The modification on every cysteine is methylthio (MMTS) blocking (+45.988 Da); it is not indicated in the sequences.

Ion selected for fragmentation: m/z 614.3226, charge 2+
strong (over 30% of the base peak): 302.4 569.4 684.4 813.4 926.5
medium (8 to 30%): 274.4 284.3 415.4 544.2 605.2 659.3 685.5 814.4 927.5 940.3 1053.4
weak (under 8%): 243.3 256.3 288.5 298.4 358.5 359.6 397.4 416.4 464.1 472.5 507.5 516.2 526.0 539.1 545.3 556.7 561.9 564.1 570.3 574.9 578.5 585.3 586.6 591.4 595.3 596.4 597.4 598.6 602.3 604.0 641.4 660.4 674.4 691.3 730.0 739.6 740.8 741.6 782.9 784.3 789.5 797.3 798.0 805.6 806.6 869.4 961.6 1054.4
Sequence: DWLEDPLALR (almost certain)
Modifications: none
Error: +0.9 ppm
Explained intensity: 80%
Bonds covered: 7 of 9
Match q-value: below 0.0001
From protein: Vinculin (BEMITA_LOCUS4833, A0A9P0F2K2)
Protein positions: 281-290
Observed mass: 1226.631 Da
Peak labels: a2 at 274.4 | b2-H2O at 284.3 | b2 at 302.4 | b3 at 415.4 | b3 iso1 at 416.4 | a4 at 516.2 | b4 at 544.2 | b4 iso1 at 545.3 | y5 at 569.4 | y5 iso1 at 570.3 | precursor-H2O²⁺ at 605.2 | b5 at 659.3 | b5 iso1 at 660.4 | y6 at 684.4 | y6 iso1 at 685.5 | y7 at 813.4 | y7 iso1 at 814.4 | b7 at 869.4 | y8 at 926.5 | y8 iso1 at 927.5 | b8 at 940.3 | b9 at 1053.4 | b9 iso1 at 1054.4

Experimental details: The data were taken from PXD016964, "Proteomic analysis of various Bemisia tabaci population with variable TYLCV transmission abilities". Species sampled: Bemisia tabaci. Recorded for this sample: material: whole adult insects; medium: cotton seedlings. Digestion protease: trypsin. Measured on LTQ Orbitrap Velos. MS2 resolution: low (0.5 m/z tolerance).